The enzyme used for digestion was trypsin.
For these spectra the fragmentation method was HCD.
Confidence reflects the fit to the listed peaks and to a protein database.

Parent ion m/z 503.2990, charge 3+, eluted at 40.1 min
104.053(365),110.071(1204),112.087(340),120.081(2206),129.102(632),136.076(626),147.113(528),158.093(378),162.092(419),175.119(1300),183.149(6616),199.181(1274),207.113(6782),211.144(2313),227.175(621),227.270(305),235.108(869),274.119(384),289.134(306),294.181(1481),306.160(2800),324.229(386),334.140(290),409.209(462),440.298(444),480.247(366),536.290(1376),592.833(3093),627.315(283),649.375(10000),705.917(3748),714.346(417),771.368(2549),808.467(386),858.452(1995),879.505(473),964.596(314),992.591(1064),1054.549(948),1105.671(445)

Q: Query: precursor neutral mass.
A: 1506.875 Da, i.e. (m/z − 1.00728) × 3.

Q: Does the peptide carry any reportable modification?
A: Modifications to report: none.

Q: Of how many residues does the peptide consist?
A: It contains 13 residues.

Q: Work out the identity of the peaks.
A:
* 104.053 = immonium M
* 112.087 = immonium R-NH3
* 158.093 = y1-NH3
* 175.119 = y1
* 183.149 = a2
* 199.181 = int(IL-CO)
* 211.144 = b2
* 227.175 = int(IL)
* 289.134 = y2-NH3
* 306.160 = y2
* 324.229 = b3
* 440.298 = int(LIGR)
* 536.290 = y9++
* 592.833 = y10++
* 649.375 = y11++
* 705.917 = y12++
* 858.452 = y7
* 1054.549 = y9-NH3

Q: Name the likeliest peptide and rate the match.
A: PILIGRPNVIEMR
P(correct): 99%

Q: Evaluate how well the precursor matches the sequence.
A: Calc. m/z 503.2974, error +3.1 ppm.

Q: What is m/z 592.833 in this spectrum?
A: m/z 592.833: y10++, the last 10 residues (IGRPNVIEMR), charge 2+.

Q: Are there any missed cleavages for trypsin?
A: No missed cleavages.

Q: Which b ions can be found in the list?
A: b2 and b3.